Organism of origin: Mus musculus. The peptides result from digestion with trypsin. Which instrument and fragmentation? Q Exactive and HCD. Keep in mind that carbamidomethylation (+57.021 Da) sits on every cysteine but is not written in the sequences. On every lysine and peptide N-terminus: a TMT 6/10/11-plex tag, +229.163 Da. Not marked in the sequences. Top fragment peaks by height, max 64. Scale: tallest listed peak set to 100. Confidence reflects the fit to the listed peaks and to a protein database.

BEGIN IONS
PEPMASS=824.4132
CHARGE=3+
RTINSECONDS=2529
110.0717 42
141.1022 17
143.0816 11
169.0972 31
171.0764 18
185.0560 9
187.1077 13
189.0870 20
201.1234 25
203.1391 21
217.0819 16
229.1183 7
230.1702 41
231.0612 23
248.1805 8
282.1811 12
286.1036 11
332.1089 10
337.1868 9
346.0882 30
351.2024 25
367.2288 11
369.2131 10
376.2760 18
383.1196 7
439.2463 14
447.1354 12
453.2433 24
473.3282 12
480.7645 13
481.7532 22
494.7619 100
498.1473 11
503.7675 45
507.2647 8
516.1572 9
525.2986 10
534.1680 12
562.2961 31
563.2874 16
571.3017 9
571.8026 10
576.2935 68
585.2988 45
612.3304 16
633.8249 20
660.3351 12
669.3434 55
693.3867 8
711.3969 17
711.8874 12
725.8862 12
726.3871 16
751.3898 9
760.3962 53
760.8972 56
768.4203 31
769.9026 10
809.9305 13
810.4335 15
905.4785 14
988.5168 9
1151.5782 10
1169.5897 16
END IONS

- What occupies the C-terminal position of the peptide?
  Alanine, written A.

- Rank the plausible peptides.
  HSASVGHTYPAISVVSTDDDLA
Reliability: 0.99

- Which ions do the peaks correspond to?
  110.07 is imm. H | 141.10 is internal PA-CO | 169.10 is internal PA | 171.08 is internal ST-H2O | 187.11 is internal SV | 189.09 is internal ST | 201.12 is internal IS | 203.14 is y2 | 217.08 is internal TD | 229.12 is internal DL | 230.17 is cleaved tag | 231.06 is internal DD | 282.18 is internal PAI | 332.11 is internal TDD | 346.09 is internal DDD | 367.23 is b1 | 369.21 is internal PAIS | 447.14 is internal TDDD | 453.24 is b7²⁺ | 494.76 is b8-H2O²⁺ | 503.77 is b8²⁺ | 525.30 is b3 | 576.29 is b9-H2O²⁺ | 585.30 is b9²⁺ | 612.33 is b4 | 633.82 is b10²⁺ | 660.34 is b11-H2O²⁺ | 669.34 is b11²⁺ | 693.39 is b5-H2O | 711.40 is b5 | 725.89 is b12²⁺ | 726.39 is b12²⁺+i | 760.40 is b13-H2O²⁺ | 760.90 is b13-H2O²⁺+i | 768.42 is b6 | 809.93 is b14-H2O²⁺ | 810.43 is b14-H2O²⁺+i | 905.48 is b7 | 988.52 is b8-H2O | 1151.58 is b9-H2O | 1169.59 is b9

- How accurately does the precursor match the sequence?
  Since the calculated m/z is 824.4132, the error works out to 0.0 ppm.